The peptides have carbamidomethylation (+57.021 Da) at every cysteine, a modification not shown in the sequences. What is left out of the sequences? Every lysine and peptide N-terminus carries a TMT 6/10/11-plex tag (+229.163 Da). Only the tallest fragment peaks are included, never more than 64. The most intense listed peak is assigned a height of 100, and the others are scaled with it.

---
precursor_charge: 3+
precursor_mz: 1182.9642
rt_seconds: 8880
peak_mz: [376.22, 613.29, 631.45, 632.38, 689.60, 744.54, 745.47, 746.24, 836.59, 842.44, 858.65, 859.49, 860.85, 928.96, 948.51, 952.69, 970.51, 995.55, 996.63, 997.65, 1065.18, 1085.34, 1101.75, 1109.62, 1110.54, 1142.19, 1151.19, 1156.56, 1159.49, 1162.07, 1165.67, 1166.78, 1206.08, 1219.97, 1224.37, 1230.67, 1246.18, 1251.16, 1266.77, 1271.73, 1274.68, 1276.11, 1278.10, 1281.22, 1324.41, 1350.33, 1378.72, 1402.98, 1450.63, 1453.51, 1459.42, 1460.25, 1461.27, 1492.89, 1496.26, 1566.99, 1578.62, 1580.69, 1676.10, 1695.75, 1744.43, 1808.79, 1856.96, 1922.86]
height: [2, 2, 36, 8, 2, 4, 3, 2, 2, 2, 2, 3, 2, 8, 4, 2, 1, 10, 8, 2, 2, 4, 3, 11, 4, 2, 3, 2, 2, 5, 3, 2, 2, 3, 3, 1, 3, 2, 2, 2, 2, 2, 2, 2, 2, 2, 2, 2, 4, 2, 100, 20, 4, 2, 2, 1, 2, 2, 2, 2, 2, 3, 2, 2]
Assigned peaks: y4-18 613.29, y4 631.45, y4 13C 632.38, y5 744.54, b15(2+) 928.96, b7 995.55, b7 13C 996.63, b18(2+) 1085.34, b8 1109.62, b8 13C 1110.54, y19-18(2+) 1162.07, y20(2+) 1219.97, b20(2+) 1224.37, b21-18(2+) 1271.73, y10 1378.72
Peptide: VYGSFLVNPESGYNVSLLYDLENLPASK
Chance of being right: 90%
Mods: only the fixed ones
Chemical formula: C158[13C]8H254N34[15N]2O49
Theoretical neutral mass: 3545.8699 Da
Intensity explained: 33%
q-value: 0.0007
Measured neutral mass: 3545.871 Da

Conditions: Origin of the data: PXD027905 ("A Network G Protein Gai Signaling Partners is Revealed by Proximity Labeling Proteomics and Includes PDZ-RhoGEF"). Origin (species): Homo sapiens. Proteins were subjected to digestion with trypsin. Mass spectrometer Orbitrap Fusion, fragmentation CID. Fragment masses are of low resolution, good to about 0.5 m/z.